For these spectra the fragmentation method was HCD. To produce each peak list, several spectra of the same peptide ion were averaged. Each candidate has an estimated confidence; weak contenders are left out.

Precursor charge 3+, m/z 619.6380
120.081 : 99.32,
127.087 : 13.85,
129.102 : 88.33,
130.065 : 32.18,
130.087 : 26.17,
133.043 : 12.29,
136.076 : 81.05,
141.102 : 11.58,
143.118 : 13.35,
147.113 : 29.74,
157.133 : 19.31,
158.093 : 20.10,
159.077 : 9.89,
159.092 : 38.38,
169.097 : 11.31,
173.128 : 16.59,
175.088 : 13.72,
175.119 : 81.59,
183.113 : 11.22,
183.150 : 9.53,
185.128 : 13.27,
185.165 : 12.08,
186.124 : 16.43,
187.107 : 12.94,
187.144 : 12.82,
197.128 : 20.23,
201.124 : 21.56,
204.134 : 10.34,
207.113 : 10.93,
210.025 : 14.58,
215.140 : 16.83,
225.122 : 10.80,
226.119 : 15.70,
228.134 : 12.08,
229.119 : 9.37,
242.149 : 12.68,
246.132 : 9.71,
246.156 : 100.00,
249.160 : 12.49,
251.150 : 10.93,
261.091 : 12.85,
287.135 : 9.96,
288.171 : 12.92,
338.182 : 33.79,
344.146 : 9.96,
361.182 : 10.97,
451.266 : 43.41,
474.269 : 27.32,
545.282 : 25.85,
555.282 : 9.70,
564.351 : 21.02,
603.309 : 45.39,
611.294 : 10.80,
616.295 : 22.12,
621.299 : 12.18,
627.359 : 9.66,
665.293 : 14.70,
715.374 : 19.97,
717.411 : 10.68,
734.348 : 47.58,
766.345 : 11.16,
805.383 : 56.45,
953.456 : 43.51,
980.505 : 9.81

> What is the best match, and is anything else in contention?
TVHLIGGC[Carbamidomethyl]DVAMELDAR [0.99]

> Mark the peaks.
133.043 = immonium C(cam) | 158.093 = y1-NH3 | 173.128 = a2 | 175.119 = y1 | 183.113 = b2-H2O | 201.124 = b2 | 228.134 = internal-IGG | 246.156 = y2 | 338.182 = b3 | 361.182 = y3 | 451.266 = b4 | 474.269 = y4 | 564.351 = b5 | 603.309 = y5 | 734.348 = y6 | 805.383 = y7 | 953.456 = b9

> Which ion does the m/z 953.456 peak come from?
The annotation at m/z 953.456 is b9, which stands for the first 9 residues (TVHLIGGCD), charge 1+.

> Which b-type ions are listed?
b2, b3, b4, b5 and b9.

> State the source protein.
2,4-dienoyl-CoA reductase [(2E)-enoyl-CoA-producing] (fadH, P42593), residues 643 to 659.

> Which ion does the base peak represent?
Ion y2 is the peak at m/z 246.156: the last 2 residues (AR), charge 1+.